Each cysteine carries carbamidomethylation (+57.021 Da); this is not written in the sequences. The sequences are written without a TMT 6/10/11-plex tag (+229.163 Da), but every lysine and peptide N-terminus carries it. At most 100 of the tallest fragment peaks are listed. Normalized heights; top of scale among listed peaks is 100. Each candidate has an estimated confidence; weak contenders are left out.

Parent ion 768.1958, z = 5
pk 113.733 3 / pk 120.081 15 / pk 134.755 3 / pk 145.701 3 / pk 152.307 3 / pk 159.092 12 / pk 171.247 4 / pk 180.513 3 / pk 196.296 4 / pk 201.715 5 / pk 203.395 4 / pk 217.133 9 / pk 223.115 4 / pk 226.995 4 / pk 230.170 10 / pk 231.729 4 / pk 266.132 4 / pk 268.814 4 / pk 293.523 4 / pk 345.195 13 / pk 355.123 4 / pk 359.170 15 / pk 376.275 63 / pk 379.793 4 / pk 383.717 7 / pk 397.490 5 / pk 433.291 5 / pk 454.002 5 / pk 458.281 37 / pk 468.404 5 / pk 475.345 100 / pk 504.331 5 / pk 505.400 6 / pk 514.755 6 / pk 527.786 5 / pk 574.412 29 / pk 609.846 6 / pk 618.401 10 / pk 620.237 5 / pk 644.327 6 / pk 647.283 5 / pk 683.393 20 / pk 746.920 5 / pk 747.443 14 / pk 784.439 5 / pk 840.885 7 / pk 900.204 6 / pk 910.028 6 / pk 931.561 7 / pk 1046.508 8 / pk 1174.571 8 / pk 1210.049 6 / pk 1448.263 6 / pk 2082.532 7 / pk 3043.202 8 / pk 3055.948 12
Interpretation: DLPQTM(+15.99)DQIQDQFNDLVISDGSSLEDLVVK, probability 90%
Chemical formula: C160[13C]8H272N38[15N]2O59S
Precursor error: -0.4 ppm
From protein: Polyadenylate-binding protein-interacting protein 2 (PAIP2, Q9BPZ3)
Protein positions: 79-108
Protein's organism: Homo sapiens
Stretches of unproven order: P3-Q4, M6-D7, I9-L24, E25-L27
Peak identities: 376.28 y1+ | 475.35 y2+ | 574.41 y3+ | 931.56 y6+ | 345.20 b1+ | 458.28 b2+ | 683.39 b4+ | 784.44 b5+ | 1046.51 b7+ | 1174.57 b8+ | 120.08 imm F | 230.17 intact tag

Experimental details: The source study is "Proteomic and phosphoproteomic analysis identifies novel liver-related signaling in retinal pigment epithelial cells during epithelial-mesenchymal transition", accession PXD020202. The sample comes from Homo sapiens. Experimental condition: strain: hiPSC-derived retinal pigment epithelium (from IMR-90 fibroblast iPSCs); material: cells. Protease: trypsin. MS/MS acquired on Q Exactive. Multiply charged fragments may be listed at their singly charged m/z, since the data were charge-deconvoluted.